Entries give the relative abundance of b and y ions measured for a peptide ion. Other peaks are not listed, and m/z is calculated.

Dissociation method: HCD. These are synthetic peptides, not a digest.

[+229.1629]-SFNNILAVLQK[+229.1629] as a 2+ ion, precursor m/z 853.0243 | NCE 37
317.202 56 b1
376.276 85 y1
464.271 29 b2
504.334 69 y2
578.314 37 b3
617.418 83 y3
692.357 100 b4
716.487 44 y4
787.524 53 y5
805.441 76 b5
900.608 46 y6
918.525 55 b6
989.562 64 b7
1013.692 10 y7
1088.630 37 b8
1127.735 7 y8
1201.714 13 b9
1241.778 6 y9
1329.773 5 b10
1388.846 4 y10

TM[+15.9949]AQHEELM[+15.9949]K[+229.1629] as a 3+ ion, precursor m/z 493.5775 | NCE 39
249.090 29 b2
262.159 7 y2²⁺
293.126 3 b5²⁺
318.701 4 y3²⁺
320.127 9 b3
357.647 10 b6²⁺
376.276 100 y1
422.169 10 b7²⁺
516.273 42 y6²⁺
523.311 44 y2
585.245 6 b5
615.821 22 y8²⁺
636.395 18 y3
714.288 5 b6
765.438 14 y4
843.330 15 b7
894.480 14 y5
956.414 4 b8

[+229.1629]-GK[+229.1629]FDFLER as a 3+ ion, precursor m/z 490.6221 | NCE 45
175.119 60 y1
287.192 4 b1
304.162 5 y2
322.728 5 b2²⁺
396.263 4 b3²⁺
417.246 4 y3
453.776 100 b4²⁺
527.310 7 b5²⁺
564.314 37 y4
583.852 2 b6²⁺
679.341 4 y5
826.409 5 y6
906.545 3 b4

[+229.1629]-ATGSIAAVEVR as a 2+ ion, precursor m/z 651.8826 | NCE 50
175.119 100 y1
274.187 81 y2
301.207 32 b1
402.255 11 b2
403.230 5 y3
459.276 14 b3
502.298 4 y4
546.308 56 b4
573.336 3 y5
644.373 3 y6
659.393 34 b5
730.430 31 b6
757.457 1 y7
801.467 12 b7
901.510 2 y9
1002.558 1 y10

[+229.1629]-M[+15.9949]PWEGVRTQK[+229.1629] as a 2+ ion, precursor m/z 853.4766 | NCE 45
376.276 91 y1
377.206 31 b1
459.290 35 y6²⁺
504.334 74 y2
523.811 19 y7²⁺
605.382 100 y3
665.377 38 y9²⁺
761.483 22 y4
860.552 7 y5
917.573 68 y6
1046.616 25 y7
1232.695 11 y8
1329.748 78 y9

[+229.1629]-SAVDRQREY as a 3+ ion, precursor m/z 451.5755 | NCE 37
182.081 20 y1
317.202 25 b1
376.196 37 y5²⁺
379.722 15 b5²⁺
388.239 100 b2
443.751 11 b6²⁺
467.225 11 y3
487.308 30 b3
518.762 13 y8²⁺
586.323 7 b8²⁺
595.283 21 y4
602.335 43 b4

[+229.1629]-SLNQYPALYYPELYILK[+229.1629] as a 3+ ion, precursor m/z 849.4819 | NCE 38
317.202 3 b1
376.276 85 y1
430.286 8 b2
489.360 81 y2
544.329 11 b3
602.444 47 y3
672.388 64 b4
765.507 41 y4
835.451 100 b5
878.591 15 y5
932.504 7 b6
1003.541 46 b7
1007.634 6 y6
1104.687 58 y7
1116.625 47 b8
1267.750 5 y8
1279.688 21 b9
1442.752 17 b10
1543.897 3 y10

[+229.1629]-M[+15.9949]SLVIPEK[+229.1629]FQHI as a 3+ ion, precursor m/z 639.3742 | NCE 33
132.102 2 y1
269.161 97 y2
377.206 6 b1
397.219 6 y3
451.276 12 y5²⁺
464.238 8 b2
544.288 8 y4
564.324 85 y7²⁺
577.322 34 b3
620.866 11 y8²⁺
670.400 2 y9²⁺
676.390 95 b4
686.917 26 b8²⁺
726.942 5 y10²⁺
760.452 29 b9²⁺
770.458 5 y11²⁺
789.474 44 b5
824.481 100 b10²⁺
893.010 3 b11²⁺
901.546 4 y5
1015.570 3 b7
1030.588 5 y6
1127.641 43 y7
1240.725 3 y8

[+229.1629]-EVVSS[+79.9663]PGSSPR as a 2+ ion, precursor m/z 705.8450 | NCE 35
175.119 10 y1
272.172 22 y2
359.213 33 b1
446.236 6 y4
458.281 24 b2
503.257 2 y5
557.350 27 b3
600.310 100 y6
644.382 5 b4
1052.477 2 y10